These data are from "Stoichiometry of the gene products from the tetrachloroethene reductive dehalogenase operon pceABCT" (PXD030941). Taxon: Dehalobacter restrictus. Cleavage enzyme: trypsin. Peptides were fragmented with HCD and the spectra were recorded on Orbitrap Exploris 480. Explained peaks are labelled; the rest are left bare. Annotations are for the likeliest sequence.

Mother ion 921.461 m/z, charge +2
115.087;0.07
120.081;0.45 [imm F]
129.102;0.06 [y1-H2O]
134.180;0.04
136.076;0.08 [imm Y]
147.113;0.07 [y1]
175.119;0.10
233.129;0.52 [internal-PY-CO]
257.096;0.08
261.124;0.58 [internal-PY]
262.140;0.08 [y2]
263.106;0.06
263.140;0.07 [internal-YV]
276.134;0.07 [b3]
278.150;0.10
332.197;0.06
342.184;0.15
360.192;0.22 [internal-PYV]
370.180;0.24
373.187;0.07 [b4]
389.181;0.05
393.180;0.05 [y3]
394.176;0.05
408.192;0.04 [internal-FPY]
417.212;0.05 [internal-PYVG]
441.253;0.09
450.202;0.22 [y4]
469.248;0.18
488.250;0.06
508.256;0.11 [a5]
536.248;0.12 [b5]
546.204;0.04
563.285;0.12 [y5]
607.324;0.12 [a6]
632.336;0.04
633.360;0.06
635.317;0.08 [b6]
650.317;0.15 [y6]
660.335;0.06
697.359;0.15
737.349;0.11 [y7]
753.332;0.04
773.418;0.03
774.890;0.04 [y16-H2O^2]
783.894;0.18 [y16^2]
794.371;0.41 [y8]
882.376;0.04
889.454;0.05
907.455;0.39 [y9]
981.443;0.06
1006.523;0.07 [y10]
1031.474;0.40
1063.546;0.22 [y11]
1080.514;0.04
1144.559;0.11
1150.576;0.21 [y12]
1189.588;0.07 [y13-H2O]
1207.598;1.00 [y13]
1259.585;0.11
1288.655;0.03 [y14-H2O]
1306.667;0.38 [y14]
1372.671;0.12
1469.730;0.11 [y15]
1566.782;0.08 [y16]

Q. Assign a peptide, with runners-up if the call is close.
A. AGFPYVGSGVLGSSLGMDK
Certainty: 99%

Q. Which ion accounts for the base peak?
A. m/z 1207.598 is y13: the last 13 residues (GSGVLGSSLGMDK), charge 1+.

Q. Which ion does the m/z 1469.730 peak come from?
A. Peak at m/z 1469.730, assigned y15: the last 15 residues (YVGSGVLGSSLGMDK), charge 1+.

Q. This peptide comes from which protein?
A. D-alanine--D-alanine ligase (ddl, A0A857DIT1), residues 122 to 140.

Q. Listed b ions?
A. b3, b4, b5 and b6.